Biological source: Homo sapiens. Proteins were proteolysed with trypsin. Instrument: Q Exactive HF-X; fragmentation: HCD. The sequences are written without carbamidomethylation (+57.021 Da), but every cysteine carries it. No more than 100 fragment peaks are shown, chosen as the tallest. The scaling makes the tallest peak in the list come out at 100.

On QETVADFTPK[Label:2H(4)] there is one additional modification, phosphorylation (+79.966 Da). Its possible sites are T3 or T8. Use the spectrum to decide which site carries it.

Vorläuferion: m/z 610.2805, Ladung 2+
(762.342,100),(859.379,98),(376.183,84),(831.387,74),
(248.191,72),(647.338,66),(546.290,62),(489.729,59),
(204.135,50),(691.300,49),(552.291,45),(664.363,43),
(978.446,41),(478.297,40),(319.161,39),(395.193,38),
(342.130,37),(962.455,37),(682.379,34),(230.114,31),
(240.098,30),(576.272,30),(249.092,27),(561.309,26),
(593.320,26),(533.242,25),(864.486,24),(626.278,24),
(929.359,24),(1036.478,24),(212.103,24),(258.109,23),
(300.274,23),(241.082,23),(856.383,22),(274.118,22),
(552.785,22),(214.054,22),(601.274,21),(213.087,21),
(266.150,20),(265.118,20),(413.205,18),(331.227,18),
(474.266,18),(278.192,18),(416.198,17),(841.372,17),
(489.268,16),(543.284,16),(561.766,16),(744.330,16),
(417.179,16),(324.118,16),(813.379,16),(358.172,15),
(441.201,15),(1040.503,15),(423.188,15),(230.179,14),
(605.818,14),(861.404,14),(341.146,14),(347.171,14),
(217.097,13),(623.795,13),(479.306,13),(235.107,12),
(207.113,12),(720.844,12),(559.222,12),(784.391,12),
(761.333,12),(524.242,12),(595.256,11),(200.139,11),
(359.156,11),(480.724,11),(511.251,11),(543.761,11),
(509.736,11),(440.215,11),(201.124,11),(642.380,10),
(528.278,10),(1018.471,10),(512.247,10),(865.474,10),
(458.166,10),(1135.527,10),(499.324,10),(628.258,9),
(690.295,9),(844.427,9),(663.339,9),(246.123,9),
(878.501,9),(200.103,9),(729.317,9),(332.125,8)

The modification is assigned to T8: QETVADFT[Phospho]PK[Label:2H(4)]. When tested against y4 at 576.272, y5 at 691.300 and y6 at 762.342, the placement at T8 holds and the placement at T3 does not.

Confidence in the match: secure
Annotation: y6 = 762.342; y2 = 248.191; y5 = 691.300; y6-H3PO4 = 664.363; y4-H3PO4 = 478.297; b3-NH3 = 342.130; y8 = 962.455; a2 = 230.114; b2-H2O = 240.098; y4 = 576.272; y5-H3PO4 = 593.320; y8-H3PO4 = 864.486; b6-H2O = 626.278; b2 = 258.109; b2-NH3 = 241.082; precursor-H2O(2+) = 601.274; y3-H3PO4 = 331.227; y6-H2O = 744.330; b4-NH3 = 441.201; y2-H2O = 230.179; y7 = 861.404; b3-H2O = 341.146; b3 = 359.156; b5-H2O = 511.251; b4-H2O = 440.215